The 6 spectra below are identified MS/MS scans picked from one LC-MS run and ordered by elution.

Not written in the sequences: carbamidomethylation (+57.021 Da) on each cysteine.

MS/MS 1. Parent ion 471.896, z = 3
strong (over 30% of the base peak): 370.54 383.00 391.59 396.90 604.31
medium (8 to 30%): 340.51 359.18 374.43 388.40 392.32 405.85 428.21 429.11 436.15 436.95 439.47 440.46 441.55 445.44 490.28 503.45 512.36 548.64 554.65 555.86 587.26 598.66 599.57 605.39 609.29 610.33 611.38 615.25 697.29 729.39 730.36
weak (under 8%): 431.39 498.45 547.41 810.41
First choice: SQHEQSINVTDR
Est. probability: 0.99
Peaks accounted for: 359.18 -> y6(2+), 396.90 -> b7-18(2+), 405.85 -> b7(2+), 490.28 -> y4, 503.45 -> b9-18(2+), 512.36 -> b9(2+), 587.26 -> y5-17, 604.31 -> y5, 605.39 -> y5+i, 610.33 -> b5, 697.29 -> b6, 810.41 -> b7

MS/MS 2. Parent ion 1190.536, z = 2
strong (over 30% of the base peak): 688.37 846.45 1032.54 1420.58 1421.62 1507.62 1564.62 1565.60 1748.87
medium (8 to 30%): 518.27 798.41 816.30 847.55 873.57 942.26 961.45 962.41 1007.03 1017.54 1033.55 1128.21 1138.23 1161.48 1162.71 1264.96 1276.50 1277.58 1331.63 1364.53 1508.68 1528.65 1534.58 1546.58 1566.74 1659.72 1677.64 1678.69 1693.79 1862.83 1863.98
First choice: AASDASEALGSGSDEADSAGISGAQR
Est. probability: 0.90
Peaks accounted for: 518.27 -> y5, 688.37 -> y7, 798.41 -> b9-18, 816.30 -> b9, 846.45 -> y9, 847.55 -> y9+i, 873.57 -> b10, 942.26 -> b11-18, 961.45 -> y10, 962.41 -> y10+i, 1017.54 -> b12, 1032.54 -> y11, 1033.55 -> y11+i, 1161.48 -> y12, 1276.50 -> y13, 1277.58 -> y13+i, 1420.58 -> y15, 1421.62 -> y15+i, 1507.62 -> y16, 1508.68 -> y16+i, 1534.58 -> b17, 1546.58 -> y17-18, 1564.62 -> y17, 1565.60 -> y17+i, 1659.72 -> y18-18, 1677.64 -> y18, 1678.69 -> y18+i, 1748.87 -> y19, 1862.83 -> b21, 1863.98 -> b21+i

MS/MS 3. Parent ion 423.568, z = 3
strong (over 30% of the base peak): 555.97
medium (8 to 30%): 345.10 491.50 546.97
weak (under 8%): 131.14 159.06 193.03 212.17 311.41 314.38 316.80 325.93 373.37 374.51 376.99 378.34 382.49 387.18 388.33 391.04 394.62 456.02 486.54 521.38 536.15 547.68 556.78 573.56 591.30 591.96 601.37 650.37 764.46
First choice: SAEAFLEFVKK
Est. probability: 0.99
Peaks accounted for: 131.14 -> a2, 159.06 -> b2, 382.49 -> y6(2+), 456.02 -> y7(2+), 491.50 -> y8(2+), 546.97 -> y9-18(2+), 555.97 -> y9(2+), 591.30 -> y10(2+)

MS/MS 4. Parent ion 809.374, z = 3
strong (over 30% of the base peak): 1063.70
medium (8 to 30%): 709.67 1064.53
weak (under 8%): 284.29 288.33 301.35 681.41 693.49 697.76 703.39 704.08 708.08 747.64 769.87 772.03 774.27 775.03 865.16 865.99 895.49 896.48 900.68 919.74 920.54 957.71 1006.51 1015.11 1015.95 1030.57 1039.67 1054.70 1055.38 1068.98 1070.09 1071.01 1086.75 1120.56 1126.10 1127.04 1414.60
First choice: WNPDNAGEKPYMQTYEVDLR
Est. probability: 0.99
Peaks accounted for: 288.33 -> y2, 301.35 -> b2, 681.41 -> b6-17, 693.49 -> b12-18(2+), 708.08 -> y11(2+), 709.67 -> y18(3+), 772.03 -> y12(2+), 865.16 -> y14(2+), 895.49 -> y7, 896.48 -> y7+i, 900.68 -> y15(2+), 957.71 -> y16(2+), 1015.11 -> y17(2+), 1054.70 -> y18-18(2+), 1063.70 -> y18(2+), 1070.09 -> b18(2+), 1120.56 -> y19(2+), 1414.60 -> y11

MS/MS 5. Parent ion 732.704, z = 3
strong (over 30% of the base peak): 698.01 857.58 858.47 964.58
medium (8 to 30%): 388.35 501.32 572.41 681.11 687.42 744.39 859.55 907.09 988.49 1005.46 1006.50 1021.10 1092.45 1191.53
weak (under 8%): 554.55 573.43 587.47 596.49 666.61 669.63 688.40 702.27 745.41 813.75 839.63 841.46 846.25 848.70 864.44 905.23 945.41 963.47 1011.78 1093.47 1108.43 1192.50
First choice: EKDFSGTVVEVFNGDAINVR
Est. probability: 0.99
Peaks accounted for: 388.35 -> y3, 501.32 -> y4, 572.41 -> y5, 573.43 -> y5+i, 587.47 -> b11-18(2+), 596.49 -> b11(2+), 687.42 -> y6, 744.39 -> y7, 745.41 -> y7+i, 841.46 -> y8-17, 848.70 -> b16(2+), 864.44 -> b8, 905.23 -> b17(2+), 945.41 -> b9-18, 963.47 -> b9, 988.49 -> y9-17, 1005.46 -> y9, 1006.50 -> y9+i, 1011.78 -> b19(2+), 1092.45 -> b10, 1093.47 -> b10+i, 1191.53 -> b11, 1192.50 -> b11+i

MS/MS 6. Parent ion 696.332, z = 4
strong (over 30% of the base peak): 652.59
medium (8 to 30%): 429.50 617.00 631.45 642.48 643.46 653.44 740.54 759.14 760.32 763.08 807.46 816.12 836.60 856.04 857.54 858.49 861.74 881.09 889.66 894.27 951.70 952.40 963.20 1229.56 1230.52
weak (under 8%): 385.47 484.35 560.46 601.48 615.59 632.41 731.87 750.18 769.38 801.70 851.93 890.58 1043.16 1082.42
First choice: AEYNGYCFFNNVALATQHALDVHK
Est. probability: 0.99
Peaks accounted for: 560.46 -> y10(2+), 617.00 -> y11(2+), 642.48 -> y17(3+), 652.59 -> y12(2+), 740.54 -> b12(2+), 759.14 -> y14(2+), 769.38 -> y20(3+), 816.12 -> y15(2+), 861.74 -> y22(3+), 889.66 -> y16(2+), 963.20 -> y17(2+), 1043.16 -> y18(2+)

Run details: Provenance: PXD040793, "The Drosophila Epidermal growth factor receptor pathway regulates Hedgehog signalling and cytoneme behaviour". Organism: Drosophila melanogaster. The study asks how the EGFR pathway regulates Hedgehog signalling and cytoneme behaviour in Drosophila epithelia, with a focus on the Hh co-receptor Ihog. To find Ihog-binding proteins, larvae expressing Ihog-RFP or RFP alone were lysed, the tagged proteins were pulled down with RFP-Trap beads, and the co-precipitated proteins were identified by LC-MS/MS. Sample conditions: material: whole larvae; genotype: act-Gal4, Gal80ts > UAS-Ihog-RFP; treatment: RFP-Trap pull-down of Ihog-RFP; time: 18 h transgene expression; extract: RFP-Trap immunoprecipitate. Digestion of the proteins employed trypsin. Measured on LTQ Orbitrap Velos (CID). Fragment m/z values are accurate only to about 0.5.